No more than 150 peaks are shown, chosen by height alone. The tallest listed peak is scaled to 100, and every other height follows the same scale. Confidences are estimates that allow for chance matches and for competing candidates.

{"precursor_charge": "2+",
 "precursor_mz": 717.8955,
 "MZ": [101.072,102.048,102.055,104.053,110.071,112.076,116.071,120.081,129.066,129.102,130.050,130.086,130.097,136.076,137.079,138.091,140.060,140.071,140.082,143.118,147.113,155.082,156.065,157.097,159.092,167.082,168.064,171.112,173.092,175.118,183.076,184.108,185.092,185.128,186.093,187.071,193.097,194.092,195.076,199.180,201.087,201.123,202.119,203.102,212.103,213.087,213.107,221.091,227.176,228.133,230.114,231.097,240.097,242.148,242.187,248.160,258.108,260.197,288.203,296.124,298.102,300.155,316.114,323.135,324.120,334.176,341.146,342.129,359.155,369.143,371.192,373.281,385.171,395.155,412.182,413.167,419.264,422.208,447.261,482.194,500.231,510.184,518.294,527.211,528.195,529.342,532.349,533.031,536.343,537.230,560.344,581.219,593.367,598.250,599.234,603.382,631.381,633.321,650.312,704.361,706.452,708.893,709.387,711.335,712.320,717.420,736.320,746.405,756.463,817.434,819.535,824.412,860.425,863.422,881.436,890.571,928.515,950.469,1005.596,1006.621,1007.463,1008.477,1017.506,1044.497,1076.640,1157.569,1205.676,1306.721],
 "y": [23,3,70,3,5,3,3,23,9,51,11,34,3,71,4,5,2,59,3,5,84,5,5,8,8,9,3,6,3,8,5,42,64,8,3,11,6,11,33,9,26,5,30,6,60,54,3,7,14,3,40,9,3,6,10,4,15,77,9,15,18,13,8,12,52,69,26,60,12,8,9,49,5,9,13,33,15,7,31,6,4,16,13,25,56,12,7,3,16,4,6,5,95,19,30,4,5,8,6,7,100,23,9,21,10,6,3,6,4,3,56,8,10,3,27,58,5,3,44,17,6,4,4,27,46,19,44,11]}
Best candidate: QTEADAIIGYLLK - 99%
Formula: C65H107N15O21 | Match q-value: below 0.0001 | From protein: 2-dehydropantoate 2-reductase (panE, O34661) | Residues: 256-268 | Taxon: Bacillus subtilis | Measured neutral mass: 1433.776 Da
Explained peaks:
- a1, 101.072
- immonium E, 102.055
- y1-H2O, 129.102
- y1-NH3, 130.086
- immonium Y, 136.076
- immonium Y isotope, 137.079
- int. IG-CO, 143.118
- y1, 147.113
- int. IG, 171.112
- int. EA-CO, 173.092
- int. EA-H2O, 183.076
- int. AI, 185.128
- int. AD, 187.071
- int. GY-CO, 193.097
- int. II-CO, 199.180
- int. EA, 201.087
- a2, 202.119
- int. TE-CO, 203.102
- b2-H2O, 212.103
- b2-NH3, 213.087
- b2-H2O isotope, 213.107
- int. GY, 221.091
- int. II, 227.176
- b2, 230.114
- int. TE, 231.097
- y2-H2O, 242.187
- int. ADA, 258.108
- y2, 260.197
- int. EAD-H2O, 298.102
- int. DAI, 300.155
- int. EAD, 316.114
- int. IGY, 334.176
- b3-H2O, 341.146
- b3-NH3, 342.129
- b3, 359.155
- int. ADAI, 371.192
- y3, 373.281
- b4-H2O, 412.182
- b4-NH3, 413.167
- int. IIGY, 447.261
- b5-H2O, 527.211
- b5-NH3, 528.195
- y4, 536.343
- y5, 593.367
- b6-H2O, 598.250
- b6-NH3, 599.234
- y6, 706.452
- parent-H2O++, 708.893
- b7-H2O, 711.335
- b7-NH3, 712.320
- y7, 819.535
- b8-H2O, 824.412
- b9-H2O, 881.436
- y8, 890.571
- y9, 1005.596
- b10-H2O, 1044.497
- y10, 1076.640
- y11, 1205.676
- y12, 1306.721

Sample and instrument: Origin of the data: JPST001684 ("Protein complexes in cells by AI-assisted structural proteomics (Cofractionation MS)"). The analysed material came from Bacillus subtilis subsp. subtilis str. 168. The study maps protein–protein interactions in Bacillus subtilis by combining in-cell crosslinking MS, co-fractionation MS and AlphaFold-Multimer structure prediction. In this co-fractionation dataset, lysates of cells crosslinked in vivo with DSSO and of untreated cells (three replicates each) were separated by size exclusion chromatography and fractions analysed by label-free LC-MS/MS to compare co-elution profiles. Experimental condition: strain: 168. Enzymatic digestion was performed using trypsin. MS/MS acquired on Q Exactive.